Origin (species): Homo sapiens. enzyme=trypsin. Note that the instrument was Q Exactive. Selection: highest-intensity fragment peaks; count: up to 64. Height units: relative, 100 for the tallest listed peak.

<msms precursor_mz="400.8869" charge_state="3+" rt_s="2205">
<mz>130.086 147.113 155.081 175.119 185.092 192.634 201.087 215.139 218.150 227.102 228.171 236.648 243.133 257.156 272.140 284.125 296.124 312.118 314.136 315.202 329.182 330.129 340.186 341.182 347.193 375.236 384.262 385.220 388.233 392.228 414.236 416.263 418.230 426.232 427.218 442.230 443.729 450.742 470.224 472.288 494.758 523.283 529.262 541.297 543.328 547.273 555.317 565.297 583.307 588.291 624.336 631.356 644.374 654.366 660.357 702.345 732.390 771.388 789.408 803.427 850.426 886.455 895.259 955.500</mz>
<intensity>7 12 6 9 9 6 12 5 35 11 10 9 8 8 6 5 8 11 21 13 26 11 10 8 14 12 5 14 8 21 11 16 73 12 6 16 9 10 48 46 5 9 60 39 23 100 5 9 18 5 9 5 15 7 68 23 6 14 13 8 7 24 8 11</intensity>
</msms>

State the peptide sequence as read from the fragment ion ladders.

Precursor (3+) at m/z 400.8869: neutral mass 1199.639 Da.

y series | from C-terminus | start H2O + H+ (19.018):
y1 147.113: +128.095 = K
y2 218.150: +71.037 = A
y3 347.193: +129.043 = E
y4 418.230: +71.037 = A
y5 547.273: +129.043 = a mass that would fit E
y6 660.357: +113.084 = L/I
y8 886.455: +226.098 = a gap, perhaps E + P
Spacing between the final y ion and MH+: 314.19 = a gap, perhaps K + W

From a start of one proton (1.007), the b ions read from the N-terminal end:
b2 228.171: +227.164 = a gap, perhaps K + V
b3 315.202: +87.031 = S
b5 541.297: +226.095 = a gap, perhaps E + P

Reading, N- to C-terminus: <gap 227.164>S<gap 226.095>L<gap 129.043>AEAK (unresolved stretches are given as masses). L is written for L/I.

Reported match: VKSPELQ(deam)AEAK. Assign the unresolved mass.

VK weighs 227.163, for the gap of 227.164.
PE weighs 226.095, for the gap of 226.095.
Q(deam) weighs 129.043, for the gap of 129.043.
Whole peptide: calculated 1199.640 Da, measured 1199.639.

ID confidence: 99%
What each peak is:
- 130.086: y(1)-NH3
- 147.113: y(1)
- 185.092: int SP
- 201.087: int Q(deam)A
- 215.139: int EL-CO
- 218.150: y(2)
- 227.102: int PE
- 228.171: b(2)
- 243.133: int EL
- 296.124: int SPE-H2O
- 312.118: int Q(deam)AE-H2O
- 314.136: int SPE
- 315.202: b(3)
- 329.182: y(3)-H2O
- 330.129: int Q(deam)AE
- 340.186: int PEL
- 347.193: y(3)
- 418.230: y(4)
- 427.218: int SPEL
- 442.230: int KSPE
- 443.729: y(8)²⁺
- 523.283: b(5)-H2O
- 529.262: y(5)-H2O
- 541.297: b(5)
- 547.273: y(5)
- 660.357: y(6)
- 771.388: y(7)-H2O
- 886.455: y(8)